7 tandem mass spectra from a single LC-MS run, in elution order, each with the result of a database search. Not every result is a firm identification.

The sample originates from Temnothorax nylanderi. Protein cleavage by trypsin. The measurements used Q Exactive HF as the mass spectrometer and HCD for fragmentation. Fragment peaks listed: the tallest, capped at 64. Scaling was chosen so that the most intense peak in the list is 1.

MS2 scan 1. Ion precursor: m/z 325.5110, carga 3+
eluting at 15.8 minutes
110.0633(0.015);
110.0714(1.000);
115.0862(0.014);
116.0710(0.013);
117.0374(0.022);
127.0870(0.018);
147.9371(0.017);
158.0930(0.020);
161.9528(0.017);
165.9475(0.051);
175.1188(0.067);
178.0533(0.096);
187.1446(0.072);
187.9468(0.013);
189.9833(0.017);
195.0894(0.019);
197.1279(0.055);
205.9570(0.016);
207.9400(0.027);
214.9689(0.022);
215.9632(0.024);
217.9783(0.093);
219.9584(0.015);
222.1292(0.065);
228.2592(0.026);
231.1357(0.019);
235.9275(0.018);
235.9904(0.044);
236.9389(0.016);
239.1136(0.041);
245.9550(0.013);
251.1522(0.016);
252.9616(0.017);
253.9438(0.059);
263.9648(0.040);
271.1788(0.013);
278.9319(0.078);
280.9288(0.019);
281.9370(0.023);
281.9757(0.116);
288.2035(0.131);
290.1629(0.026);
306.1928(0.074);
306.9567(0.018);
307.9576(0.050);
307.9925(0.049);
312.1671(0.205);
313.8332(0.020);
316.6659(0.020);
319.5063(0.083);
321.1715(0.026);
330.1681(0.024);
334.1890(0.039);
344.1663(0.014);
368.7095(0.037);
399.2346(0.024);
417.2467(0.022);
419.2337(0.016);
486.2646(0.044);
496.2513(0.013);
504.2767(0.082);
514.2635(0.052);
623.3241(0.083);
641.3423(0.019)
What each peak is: -
Putative peptide: not identified
Precursor neutral mass: 973.511 Da

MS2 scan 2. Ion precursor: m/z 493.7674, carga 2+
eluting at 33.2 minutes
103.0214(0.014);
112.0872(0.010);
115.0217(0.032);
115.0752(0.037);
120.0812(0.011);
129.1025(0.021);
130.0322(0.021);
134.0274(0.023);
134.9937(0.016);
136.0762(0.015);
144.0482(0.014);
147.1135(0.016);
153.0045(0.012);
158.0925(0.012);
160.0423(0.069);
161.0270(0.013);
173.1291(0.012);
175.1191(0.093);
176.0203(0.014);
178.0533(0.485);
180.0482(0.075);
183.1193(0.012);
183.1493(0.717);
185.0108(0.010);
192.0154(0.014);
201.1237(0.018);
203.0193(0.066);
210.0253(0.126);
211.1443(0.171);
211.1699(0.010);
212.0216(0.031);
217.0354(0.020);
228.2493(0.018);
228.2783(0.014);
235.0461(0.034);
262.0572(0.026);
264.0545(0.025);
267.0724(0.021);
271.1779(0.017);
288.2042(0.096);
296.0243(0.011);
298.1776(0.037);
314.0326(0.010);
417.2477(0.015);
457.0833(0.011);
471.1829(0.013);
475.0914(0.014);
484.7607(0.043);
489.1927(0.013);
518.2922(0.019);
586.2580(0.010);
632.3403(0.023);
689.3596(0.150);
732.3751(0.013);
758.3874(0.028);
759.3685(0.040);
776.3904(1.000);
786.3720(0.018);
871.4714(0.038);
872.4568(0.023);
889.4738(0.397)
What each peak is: y(1) +R 175.1191, y(2) +L 288.2042, y(3) +E 417.2477, y(4) +T 518.2922, y(5) +N 632.3403, y(6) +G 689.3596, y(7) +S 776.3904, y(8) +L 889.4738, b(2) +PL 211.1443, b(3) +S 298.1776, y(1)-17 158.0925, y(2)-17 271.1779, y(7)-18 758.3874, y(7)-17 759.3685, y(8)-18 871.4714, y(8)-17 872.4568, a(2) 183.1493, p-18(2+) 484.7607, LS-28 internal 173.1291, LS internal 201.1237, R-17 immonium 112.0872
Putative peptide: PLSGNTELR (99%)
Error: +1.0 ppm | Precursor neutral mass: 985.520 Da

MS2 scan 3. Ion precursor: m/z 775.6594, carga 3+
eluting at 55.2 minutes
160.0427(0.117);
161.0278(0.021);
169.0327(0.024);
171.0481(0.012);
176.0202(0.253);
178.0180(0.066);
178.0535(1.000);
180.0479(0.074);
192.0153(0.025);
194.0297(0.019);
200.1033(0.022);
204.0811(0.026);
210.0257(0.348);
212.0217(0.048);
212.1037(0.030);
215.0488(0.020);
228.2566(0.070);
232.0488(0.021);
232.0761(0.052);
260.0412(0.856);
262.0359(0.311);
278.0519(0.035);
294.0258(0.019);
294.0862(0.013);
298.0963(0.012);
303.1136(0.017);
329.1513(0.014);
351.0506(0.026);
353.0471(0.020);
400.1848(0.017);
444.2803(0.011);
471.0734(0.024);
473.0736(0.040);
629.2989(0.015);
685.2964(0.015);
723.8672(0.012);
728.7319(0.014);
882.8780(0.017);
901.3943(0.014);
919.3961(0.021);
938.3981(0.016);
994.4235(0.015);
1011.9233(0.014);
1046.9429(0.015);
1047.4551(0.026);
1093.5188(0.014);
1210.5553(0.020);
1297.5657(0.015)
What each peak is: y(5) 685.2964, y(7) +SF 919.3961, y(8) +Q 1047.4551, y(10) +SY 1297.5657, y(14)(2+) 882.8780, y(17)(2+) +AEQ 1046.9429, b(2) +AC[+57.0215] 232.0761, b(3) +A 303.1136, y(7)-18 901.3943, y(15)-17(2+) 938.3981, a(2) 204.0811
Putative peptide: AC[+57.0215]AEQGLC[+57.0215]HSYQSFNTC[+57.0215]YK selected as M+1 (90%)
Precursor neutral mass: 2323.956 Da (M+1 peak)

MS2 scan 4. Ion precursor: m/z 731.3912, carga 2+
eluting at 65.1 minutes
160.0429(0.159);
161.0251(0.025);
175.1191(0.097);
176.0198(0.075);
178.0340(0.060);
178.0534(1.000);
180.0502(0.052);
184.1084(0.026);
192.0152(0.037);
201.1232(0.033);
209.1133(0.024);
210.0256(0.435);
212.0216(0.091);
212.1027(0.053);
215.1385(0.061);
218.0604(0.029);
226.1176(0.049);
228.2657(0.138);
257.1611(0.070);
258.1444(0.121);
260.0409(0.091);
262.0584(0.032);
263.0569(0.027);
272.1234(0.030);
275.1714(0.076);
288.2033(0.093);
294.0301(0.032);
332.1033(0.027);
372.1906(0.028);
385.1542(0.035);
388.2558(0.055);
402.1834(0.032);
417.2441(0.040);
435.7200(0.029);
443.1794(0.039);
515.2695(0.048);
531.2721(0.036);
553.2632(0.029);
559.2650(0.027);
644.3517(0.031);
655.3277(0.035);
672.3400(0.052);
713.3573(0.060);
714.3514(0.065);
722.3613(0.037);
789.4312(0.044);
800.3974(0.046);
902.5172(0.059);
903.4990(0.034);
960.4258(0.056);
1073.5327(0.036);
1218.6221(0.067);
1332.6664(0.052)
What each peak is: y(2) +QK 275.1714, y(3) +L 388.2558, y(6) +QC[+57.0215]L 789.4312, y(7) +I 902.5172, y(10) +GC[+57.0215]V 1218.6221, y(11) +N 1332.6664, b(5) 559.2650, b(6) +I 672.3400, b(7) +Q 800.3974, b(8) +C[+57.0215] 960.4258, b(9) +L 1073.5327, y(2)-18 257.1611, y(2)-17 258.1444, y(5)-17 644.3517, b(2)-17 226.1176, b(4)-17 443.1794, b(6)-17 655.3277, a(5) 531.2721, NGC[+57.0215] internal 332.1033, IQC[+57.0215] internal 402.1834
Putative peptide: KNGC[+57.0215]VIQC[+57.0215]LLQK selected as M+1 (99%)
Precursor neutral mass: 1460.768 Da (M+1 peak)

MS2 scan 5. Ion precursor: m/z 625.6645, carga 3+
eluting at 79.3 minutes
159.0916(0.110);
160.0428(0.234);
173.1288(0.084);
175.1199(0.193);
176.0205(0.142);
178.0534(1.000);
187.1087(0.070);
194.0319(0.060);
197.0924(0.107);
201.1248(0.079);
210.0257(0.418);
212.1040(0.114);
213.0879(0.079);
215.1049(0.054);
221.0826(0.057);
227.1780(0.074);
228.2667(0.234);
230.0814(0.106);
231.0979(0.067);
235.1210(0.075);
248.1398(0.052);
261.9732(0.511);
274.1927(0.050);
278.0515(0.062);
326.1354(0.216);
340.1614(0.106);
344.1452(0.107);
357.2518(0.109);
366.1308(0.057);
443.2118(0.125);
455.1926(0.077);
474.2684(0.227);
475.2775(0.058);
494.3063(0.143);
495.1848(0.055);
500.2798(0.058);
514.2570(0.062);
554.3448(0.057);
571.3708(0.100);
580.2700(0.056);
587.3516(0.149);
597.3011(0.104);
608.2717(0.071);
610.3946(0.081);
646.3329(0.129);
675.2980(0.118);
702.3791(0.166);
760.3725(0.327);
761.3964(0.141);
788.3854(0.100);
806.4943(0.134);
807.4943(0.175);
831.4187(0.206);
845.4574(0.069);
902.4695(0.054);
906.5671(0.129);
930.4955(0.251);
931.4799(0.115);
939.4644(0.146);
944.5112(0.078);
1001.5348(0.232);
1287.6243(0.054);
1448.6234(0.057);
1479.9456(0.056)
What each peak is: y(1) +R 175.1199, y(4) +GIE 474.2684, y(5) +L 587.3516, y(6) +D 702.3791, y(7) +E 831.4187, y(8) +L 944.5112, y(9) +G 1001.5348, b(5) 646.3329, b(6) +N 760.3725, b(8) +LG 930.4955, b(11) +LED 1287.6243
Putative peptide: RPYTQNLGLEDLGIER selected as M+1 (99%)
Precursor neutral mass: 1873.972 Da (M+1 peak)

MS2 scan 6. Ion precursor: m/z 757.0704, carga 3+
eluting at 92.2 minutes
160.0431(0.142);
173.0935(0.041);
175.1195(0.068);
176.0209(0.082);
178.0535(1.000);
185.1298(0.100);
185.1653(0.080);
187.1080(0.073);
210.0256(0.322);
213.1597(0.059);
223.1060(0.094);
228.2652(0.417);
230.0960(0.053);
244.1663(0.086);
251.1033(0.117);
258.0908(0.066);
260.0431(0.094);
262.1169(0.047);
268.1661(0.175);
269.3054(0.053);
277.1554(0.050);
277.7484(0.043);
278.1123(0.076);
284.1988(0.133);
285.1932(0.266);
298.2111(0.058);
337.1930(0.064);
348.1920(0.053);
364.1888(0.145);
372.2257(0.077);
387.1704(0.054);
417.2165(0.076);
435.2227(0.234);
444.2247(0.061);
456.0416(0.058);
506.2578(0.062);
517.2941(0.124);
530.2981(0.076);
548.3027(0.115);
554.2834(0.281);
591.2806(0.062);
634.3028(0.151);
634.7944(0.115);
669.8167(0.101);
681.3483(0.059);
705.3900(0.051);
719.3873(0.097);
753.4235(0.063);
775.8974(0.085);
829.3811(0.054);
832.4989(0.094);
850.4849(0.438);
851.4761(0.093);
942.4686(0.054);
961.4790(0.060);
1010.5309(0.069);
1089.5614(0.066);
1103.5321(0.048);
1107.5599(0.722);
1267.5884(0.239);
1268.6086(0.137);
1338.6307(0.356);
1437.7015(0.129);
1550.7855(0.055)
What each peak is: y(5) 517.2941, y(7) +HV 753.4235, y(8) +P 850.4849, y(10) +PC[+57.0215] 1107.5599, y(10)(2+) 554.2834, y(11) +C[+57.0215] 1267.5884, y(11)(2+) 634.3028, y(12) +A 1338.6307, y(12)(2+) 669.8167, y(13) +V 1437.7015, y(14) +L 1550.7855, y(14)(2+) 775.8974, b(2) +IK[+43.0058] 285.1932, b(3) +S 372.2257, b(7) 832.4989, y(10)-18 1089.5614, b(2)-17 268.1661, ALV internal 284.1988, LAL internal 298.2111, YLA internal 348.1920, SYL internal 364.1888, SYLA internal 435.2227
Putative peptide: IK[+43.0058]SYLALVAC[+57.0215]PC[+57.0215]PHVAEGLK (90%)
Error: +5.9 ppm | Precursor neutral mass: 2268.189 Da

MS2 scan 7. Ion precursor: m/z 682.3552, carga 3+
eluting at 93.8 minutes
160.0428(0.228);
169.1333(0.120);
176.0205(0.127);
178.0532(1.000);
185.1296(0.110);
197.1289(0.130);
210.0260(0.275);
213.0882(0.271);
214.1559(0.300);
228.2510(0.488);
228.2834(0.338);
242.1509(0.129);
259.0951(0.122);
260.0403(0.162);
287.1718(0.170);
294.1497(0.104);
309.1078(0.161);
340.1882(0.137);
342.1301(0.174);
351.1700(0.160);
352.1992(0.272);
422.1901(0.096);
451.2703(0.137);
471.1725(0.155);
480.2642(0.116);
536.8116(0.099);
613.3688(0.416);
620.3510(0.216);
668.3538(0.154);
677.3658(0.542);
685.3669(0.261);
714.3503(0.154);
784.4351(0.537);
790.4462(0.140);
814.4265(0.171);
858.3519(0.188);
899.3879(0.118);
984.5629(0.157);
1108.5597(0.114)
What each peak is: y(2) +M[+15.9949]K 294.1497, y(3) +G 351.1700, y(6) +GVL 620.3510, y(7) +G 677.3658, y(8) +I 790.4462, b(3) +TIH 352.1992, b(4) +V 451.2703, b(6) +SF 685.3669, b(7) +V 784.4351, y(3)-64 287.1718, y(7)-64 613.3688, b(2)-18 197.1289, PDE internal 342.1301, PDEE internal 471.1725
Putative peptide: TIHVSFVPDEEIGGVLGM[+15.9949]K selected as M+1 (99%)
Precursor neutral mass: 2044.044 Da (M+1 peak)